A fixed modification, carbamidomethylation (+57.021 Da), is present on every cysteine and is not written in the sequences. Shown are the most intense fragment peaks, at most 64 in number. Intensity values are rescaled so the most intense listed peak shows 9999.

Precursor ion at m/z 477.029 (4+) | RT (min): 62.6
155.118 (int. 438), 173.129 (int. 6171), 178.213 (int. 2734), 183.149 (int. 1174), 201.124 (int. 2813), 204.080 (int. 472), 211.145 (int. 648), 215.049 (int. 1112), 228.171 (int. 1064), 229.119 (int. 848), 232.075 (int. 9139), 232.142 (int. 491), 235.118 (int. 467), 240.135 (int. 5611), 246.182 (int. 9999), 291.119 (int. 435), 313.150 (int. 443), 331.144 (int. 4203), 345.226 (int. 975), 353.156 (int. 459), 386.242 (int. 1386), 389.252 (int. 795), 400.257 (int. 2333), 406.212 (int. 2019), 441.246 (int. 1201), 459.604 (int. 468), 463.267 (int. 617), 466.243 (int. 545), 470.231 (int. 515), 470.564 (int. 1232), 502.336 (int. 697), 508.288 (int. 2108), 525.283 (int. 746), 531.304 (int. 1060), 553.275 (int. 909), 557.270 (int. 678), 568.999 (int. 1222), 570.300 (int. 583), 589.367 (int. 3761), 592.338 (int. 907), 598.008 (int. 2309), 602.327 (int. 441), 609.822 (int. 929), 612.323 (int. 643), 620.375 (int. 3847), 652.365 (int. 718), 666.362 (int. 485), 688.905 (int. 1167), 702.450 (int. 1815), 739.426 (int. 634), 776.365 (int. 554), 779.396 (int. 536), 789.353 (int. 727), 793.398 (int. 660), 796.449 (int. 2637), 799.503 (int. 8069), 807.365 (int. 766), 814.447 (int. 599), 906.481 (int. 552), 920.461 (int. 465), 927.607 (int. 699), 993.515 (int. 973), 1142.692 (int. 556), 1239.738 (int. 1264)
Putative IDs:
#1 LSINTHPSQKPLSITVR(me) (confidence 85%)
Molecular formula: C84H145N25O25
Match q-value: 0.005
Stretches of unproven order: S8-Q9, T15-R17
Annotated peaks: 173.129: a2+ | 183.149: internal PL-CO | 201.124: b2+ | 211.145: internal PL | 235.118: internal HP | 313.150: internal PSQ | 353.156: internal NTH | 389.252: y3+ | 400.257: y7++ | 441.246: internal PSQK | 459.604: y12+++ | 466.243: internal INTH | 502.336: y4+ | 531.304: y14+++ | 568.999: y15+++ | 589.367: y5+ | 598.008: y16+++ | 602.327: b11++ | 620.375: y11++ | 666.362: b6+ | 688.905: y12++ | 702.450: y6+ | 739.426: y13++ | 796.449: y14++ | 799.503: y7+ | 927.607: y8+ | 1142.692: y10+ | 1239.738: y11+

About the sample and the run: The sample under study is from Macaca mulatta. High Select depletion of abundant plasma proteins, detergent-cocktail extraction, precipitation and on-pellet trypsin digestion (SEPOD); nano-LC on 65 cm CSH C18 column, 180 min gradient, Orbitrap Fusion Lumos DDA, 240k MS1, HCD MS2 in Orbitrap. For digestion, trypsin was used. Recorded with HCD fragmentation (instrument: Orbitrap Fusion Lumos).